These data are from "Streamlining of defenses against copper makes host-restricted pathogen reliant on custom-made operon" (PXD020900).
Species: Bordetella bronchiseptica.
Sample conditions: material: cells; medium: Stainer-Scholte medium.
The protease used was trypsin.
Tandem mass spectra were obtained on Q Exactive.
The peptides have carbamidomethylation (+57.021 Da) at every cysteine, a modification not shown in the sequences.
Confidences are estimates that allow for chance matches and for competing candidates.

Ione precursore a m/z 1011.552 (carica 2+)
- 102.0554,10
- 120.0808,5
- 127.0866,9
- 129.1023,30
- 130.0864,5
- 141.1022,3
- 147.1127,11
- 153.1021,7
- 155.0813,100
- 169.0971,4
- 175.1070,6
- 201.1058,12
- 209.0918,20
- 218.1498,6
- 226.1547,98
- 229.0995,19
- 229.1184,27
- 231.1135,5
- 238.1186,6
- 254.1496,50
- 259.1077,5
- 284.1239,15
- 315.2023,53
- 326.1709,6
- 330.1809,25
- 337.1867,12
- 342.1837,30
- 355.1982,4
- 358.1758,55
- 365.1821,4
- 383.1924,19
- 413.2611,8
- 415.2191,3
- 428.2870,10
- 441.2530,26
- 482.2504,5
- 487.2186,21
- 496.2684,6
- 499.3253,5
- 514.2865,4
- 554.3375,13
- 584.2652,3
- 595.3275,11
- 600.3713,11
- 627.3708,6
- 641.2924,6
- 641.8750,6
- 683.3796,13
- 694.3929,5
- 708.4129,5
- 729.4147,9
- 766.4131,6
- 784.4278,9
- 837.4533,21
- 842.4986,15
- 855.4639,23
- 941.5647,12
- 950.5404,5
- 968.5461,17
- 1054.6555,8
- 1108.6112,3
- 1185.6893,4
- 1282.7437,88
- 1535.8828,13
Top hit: [Gln->pyro-Glu]-QFVEPGVPMLVLETALPAK
Certainty: confident, 99%
Modified residues: cyclisation to pyroglutamate on the N-terminus
Calculated mass: 2021.0907 Da
Intensity explained: 57%
From protein: Threonine synthase (thrC, A0ABR4RD87)
Location: 401-419
Measured neutral mass: 2021.089 Da
Stretches of unproven order: Q1-F2
Ion assignments:
102.0554 Imm-E
120.0808 Imm-F
129.1023 y1-H2O
130.0864 y1-NH3
147.1127 y1
218.1498 y2
231.1135 a2
254.1496 internal-PGV
259.1077 b2
284.1239 internal-EPG
315.2023 y3
326.1709 internal-VEP
330.1809 a3
342.1837 internal-PML
358.1758 b3
383.1924 internal-VEPG
415.2191 internal-LETA
428.2870 y4
441.2530 internal-VPML
487.2186 b4
499.3253 y5
554.3375 internal-PMLVL
584.2652 b5
595.3275 internal-PGVPML
600.3713 y6
641.2924 b6
641.8750 y12++
683.3796 internal-PMLVLE
729.4147 y7
842.4986 y8
941.5647 y9
1054.6555 y10
1185.6893 y11
1282.7437 y12
1535.8828 y15